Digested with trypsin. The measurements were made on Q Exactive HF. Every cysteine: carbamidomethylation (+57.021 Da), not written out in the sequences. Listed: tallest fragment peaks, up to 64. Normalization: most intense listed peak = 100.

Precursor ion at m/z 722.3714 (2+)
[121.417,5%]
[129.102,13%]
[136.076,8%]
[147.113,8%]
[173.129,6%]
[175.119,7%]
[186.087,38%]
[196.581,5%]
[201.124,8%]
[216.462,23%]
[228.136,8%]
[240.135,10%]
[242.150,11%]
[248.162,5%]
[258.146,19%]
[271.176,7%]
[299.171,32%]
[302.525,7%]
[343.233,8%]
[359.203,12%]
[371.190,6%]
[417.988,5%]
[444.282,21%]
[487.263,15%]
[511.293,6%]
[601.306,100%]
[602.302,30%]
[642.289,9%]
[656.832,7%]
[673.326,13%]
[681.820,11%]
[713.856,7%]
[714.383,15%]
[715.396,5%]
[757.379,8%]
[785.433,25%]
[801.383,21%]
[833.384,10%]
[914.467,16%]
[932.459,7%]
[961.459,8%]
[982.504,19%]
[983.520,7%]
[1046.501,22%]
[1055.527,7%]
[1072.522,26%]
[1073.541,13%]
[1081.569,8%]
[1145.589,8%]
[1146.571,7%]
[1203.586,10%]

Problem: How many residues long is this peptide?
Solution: 14 residues long.

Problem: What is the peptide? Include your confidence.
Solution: ANIVNM(+15.99)ALPGQSGR (very strong)

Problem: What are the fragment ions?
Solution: 175.119 is y1 | 186.087 is b2 | 228.136 is NI internal | 271.176 is a3 | 299.171 is b3 | 601.306 is y6 | 642.289 is b6-NH3 | 713.856 is precursor-NH3^2 | 714.383 is y7 | 785.433 is y8 | 932.459 is y9 | 982.504 is y10-CH4SO | 1046.501 is y10 | 1081.569 is y11-CH4SO | 1145.589 is y11